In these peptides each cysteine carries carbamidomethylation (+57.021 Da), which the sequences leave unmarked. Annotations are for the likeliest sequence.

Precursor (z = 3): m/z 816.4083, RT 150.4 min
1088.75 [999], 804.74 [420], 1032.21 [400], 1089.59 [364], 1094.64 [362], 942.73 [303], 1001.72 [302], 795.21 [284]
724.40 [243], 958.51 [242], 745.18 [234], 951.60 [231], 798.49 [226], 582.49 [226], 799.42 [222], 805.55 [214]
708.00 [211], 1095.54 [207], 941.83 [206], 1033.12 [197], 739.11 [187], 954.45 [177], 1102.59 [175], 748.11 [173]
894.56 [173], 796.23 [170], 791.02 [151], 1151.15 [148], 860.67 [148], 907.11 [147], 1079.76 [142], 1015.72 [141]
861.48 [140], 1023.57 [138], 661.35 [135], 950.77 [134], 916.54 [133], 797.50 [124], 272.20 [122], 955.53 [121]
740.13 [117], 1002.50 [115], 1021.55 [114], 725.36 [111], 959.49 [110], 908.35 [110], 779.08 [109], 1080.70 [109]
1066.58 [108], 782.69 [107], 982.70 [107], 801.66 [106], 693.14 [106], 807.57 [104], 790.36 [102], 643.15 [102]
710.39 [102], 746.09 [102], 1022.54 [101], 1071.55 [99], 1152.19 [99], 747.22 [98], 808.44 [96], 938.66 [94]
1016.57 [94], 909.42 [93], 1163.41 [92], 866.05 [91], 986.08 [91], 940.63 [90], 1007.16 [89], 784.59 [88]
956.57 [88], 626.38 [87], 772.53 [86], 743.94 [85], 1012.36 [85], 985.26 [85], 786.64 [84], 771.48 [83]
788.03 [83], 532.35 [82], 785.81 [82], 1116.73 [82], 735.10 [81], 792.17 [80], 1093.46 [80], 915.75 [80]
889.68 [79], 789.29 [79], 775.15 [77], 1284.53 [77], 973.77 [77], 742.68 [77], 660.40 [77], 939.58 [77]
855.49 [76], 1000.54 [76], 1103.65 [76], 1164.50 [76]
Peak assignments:
m/z 272.20: y2+
m/z 532.35: y4+
m/z 660.40: y5+
m/z 1066.58: y8+
m/z 1163.41: y9+
m/z 982.70: y16++
m/z 855.49: b7+
m/z 954.45: b8+
m/z 1284.53: b11+
m/z 894.56: b15++
m/z 958.51: b16++
m/z 1032.21: b17++
m/z 1088.75: b18++
m/z 1094.64: y18-H2O++
m/z 955.53: b8+ 13C
m/z 1164.50: y9+ 13C
Best hit: LQEIIEEVENSPEYNQFLPR
Assignment confidence: fairly high
Mods: none
Chemical formula: C109H167N27O37
Mass error: +0.6 ppm
Explained intensity: 23%
Cleavages seen: 9 of 19
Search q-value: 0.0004
Species: Magallana gigas
Neutral mass: 2446.203 Da

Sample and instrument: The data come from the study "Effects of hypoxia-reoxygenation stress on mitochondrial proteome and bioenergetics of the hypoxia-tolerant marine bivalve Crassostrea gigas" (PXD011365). Sampled organism(s): Magallana gigas. Sample details: material: gill mitochondria; extract: phosphoprotein-enriched mitochondrial proteins. Proteins were digested with trypsin. Ion dissociation was performed by CID. MS2 resolution: low (0.5 m/z tolerance).